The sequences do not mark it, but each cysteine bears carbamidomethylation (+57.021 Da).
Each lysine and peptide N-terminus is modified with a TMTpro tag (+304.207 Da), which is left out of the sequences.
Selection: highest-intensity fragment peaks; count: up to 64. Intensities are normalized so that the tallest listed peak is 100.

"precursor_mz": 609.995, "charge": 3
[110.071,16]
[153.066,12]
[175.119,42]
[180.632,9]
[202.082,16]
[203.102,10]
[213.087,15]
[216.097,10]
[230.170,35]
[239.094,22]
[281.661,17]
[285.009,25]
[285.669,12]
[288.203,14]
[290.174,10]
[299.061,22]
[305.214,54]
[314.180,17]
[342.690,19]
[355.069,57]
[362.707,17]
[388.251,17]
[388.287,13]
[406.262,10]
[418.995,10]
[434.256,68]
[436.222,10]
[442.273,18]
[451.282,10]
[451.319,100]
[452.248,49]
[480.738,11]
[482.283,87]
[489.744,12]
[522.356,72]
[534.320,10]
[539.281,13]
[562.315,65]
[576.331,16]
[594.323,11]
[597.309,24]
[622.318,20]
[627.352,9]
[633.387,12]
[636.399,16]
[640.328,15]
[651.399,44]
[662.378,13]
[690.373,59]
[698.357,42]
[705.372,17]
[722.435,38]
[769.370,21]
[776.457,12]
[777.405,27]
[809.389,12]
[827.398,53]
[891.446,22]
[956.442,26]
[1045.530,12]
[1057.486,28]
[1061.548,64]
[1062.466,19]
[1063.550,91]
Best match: EQQSNSQAEAK - near certain, 99%
Modified residues: only the fixed ones
Elemental formula: C63[13C]14H128N18[15N]4O28
Bonds covered: 9 of 10
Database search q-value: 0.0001
Protein: MAX gene-associated protein (Mga, A2AWL7)
Protein positions: 2094-2104
Neutral mass: 1826.963 Da
Fragment assignments: 451.32 -> y1; 522.36 -> y2; 434.26 -> b1; 562.32 -> b2; 690.37 -> b3; 305.21 -> intact tag; 651.40 -> y3; 722.44 -> y4; 777.41 -> b4; 891.45 -> b5; 662.38 -> a3; 633.39 -> y3-18; 534.32 -> a2; 406.26 -> a1
Probable second peptide in the scan: M(ox)STETEETDGHLR (3+), giving 175.12 -> y1; 288.20 -> y2; 482.28 -> y4; 539.28 -> b2; 597.31 -> y5; 640.33 -> b3; 698.36 -> y6; 769.37 -> b4; 827.40 -> y7; 956.44 -> y8; 1057.49 -> y9

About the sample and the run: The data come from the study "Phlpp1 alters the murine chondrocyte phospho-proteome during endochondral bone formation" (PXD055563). Sampled organism(s): Mus musculus. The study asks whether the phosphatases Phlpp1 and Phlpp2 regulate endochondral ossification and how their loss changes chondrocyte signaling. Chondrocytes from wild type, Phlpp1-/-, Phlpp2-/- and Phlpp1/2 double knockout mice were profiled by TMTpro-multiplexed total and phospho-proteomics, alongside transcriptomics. The sample: material: chondrocytes; extract: total protein (unenriched); fraction: 04. Proteins were subjected to digestion with trypsin. Mass spectrometer used: Orbitrap Fusion Lumos.